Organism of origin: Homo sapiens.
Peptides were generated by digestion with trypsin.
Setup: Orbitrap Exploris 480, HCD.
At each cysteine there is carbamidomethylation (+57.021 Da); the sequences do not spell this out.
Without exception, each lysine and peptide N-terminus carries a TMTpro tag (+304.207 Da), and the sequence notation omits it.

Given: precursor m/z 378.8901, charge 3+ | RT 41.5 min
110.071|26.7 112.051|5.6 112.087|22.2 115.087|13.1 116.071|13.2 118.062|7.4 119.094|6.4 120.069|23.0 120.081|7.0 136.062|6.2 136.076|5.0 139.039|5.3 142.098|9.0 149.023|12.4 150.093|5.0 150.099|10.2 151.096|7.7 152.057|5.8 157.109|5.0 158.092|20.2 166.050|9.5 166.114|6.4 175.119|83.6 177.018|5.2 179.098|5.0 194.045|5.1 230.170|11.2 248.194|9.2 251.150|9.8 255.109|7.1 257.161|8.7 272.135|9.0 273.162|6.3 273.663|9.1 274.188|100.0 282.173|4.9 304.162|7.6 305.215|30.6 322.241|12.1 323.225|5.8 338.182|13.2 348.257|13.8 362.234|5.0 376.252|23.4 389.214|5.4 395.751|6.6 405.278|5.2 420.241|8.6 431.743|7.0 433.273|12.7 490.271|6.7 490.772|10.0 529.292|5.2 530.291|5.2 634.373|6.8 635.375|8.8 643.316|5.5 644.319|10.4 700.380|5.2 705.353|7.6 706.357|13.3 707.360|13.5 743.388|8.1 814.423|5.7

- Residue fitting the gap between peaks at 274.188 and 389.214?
  The spacing of 115.026 matches aspartate (D), whose residue mass is 115.027.

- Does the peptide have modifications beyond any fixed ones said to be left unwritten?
  No, none to report.

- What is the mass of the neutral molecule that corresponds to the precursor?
  1133.648 Da, i.e. (m/z − 1.00728) × 3.

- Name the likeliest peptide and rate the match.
  1. AVDRDVR	almost certain, 98%

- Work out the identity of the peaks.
  112.087	Imm-R-NH3
157.109	y(1)-H2O
158.092	y(1)-NH3
175.119	y(1)
257.161	y(2)-NH3
273.162	y(4) 2+
274.188	y(2)
305.215	tag ion
348.257	a(1)
376.252	b(1)
389.214	y(3)
643.316	y(5)-NH3

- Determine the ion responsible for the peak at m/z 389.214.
  m/z 389.214 is identified as y(3), representing the last 3 residues (DVR), charge 1+.

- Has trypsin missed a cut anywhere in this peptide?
  1, on the C-terminal side of R4.

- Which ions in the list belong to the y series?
  y1, y2, y3 and y4.